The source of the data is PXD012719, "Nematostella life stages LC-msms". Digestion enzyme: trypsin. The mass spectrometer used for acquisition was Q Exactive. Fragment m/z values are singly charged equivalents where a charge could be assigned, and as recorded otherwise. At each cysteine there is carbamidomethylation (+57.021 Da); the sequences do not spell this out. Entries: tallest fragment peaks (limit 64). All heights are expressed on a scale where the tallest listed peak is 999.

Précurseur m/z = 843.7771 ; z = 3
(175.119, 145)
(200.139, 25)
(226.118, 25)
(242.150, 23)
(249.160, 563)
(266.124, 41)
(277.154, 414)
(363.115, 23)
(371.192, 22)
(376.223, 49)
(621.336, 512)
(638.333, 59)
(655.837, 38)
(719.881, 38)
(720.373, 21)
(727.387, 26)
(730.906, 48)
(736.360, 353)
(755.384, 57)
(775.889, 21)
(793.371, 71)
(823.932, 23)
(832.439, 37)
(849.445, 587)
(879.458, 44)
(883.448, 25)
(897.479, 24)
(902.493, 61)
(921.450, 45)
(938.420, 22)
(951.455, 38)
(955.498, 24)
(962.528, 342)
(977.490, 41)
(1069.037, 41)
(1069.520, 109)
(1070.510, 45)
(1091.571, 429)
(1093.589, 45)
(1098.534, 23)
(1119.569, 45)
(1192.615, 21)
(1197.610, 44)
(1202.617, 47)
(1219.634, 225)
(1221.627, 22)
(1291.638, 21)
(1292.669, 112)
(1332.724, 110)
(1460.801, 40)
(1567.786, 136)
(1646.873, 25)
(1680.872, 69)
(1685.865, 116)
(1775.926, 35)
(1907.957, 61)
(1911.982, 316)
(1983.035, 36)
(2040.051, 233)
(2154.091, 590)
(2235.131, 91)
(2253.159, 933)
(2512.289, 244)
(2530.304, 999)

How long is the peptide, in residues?
Residues: 22.

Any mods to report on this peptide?
No, there is none to report.

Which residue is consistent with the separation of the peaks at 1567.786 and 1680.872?
The spacing of 113.086 matches leucine or isoleucine (L/I), whose residue mass is 113.084.

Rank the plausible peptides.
{"YIVNGAHQADKLQEILDGFIER": "99%"}

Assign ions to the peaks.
{"175.119": "y1", "242.150": "int. LQ", "249.160": "a2", "266.124": "int. HQ", "277.154": "b2", "371.192": "int. LQE", "376.223": "b3", "621.336": "y5", "655.837": "b12^2", "719.881": "b13^2", "727.387": "a7", "730.906": "y12^2", "736.360": "y6", "755.384": "b7", "775.889": "b14-17^2", "823.932": "y14^2", "849.445": "y7", "879.458": "y15-17^2", "883.448": "b8", "897.479": "b16^2", "962.528": "y8", "1069.037": "y19-17^2", "1091.571": "y9", "1197.610": "b11", "1202.617": "y10-17", "1219.634": "y10", "1292.669": "b12-18", "1332.724": "y11", "1460.801": "y12", "1567.786": "b14", "1646.873": "y14", "1680.872": "b15", "1775.926": "b16-18", "1911.982": "y16", "1983.035": "y17", "2040.051": "y18", "2154.091": "y19", "2235.131": "y20-18", "2253.159": "y20"}

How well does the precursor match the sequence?
The calculated value is m/z 843.7747, and the resulting error is +2.8 ppm.

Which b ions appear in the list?
b2, b3, b7, b8, b11, b12, b13, b14, b15 and b16.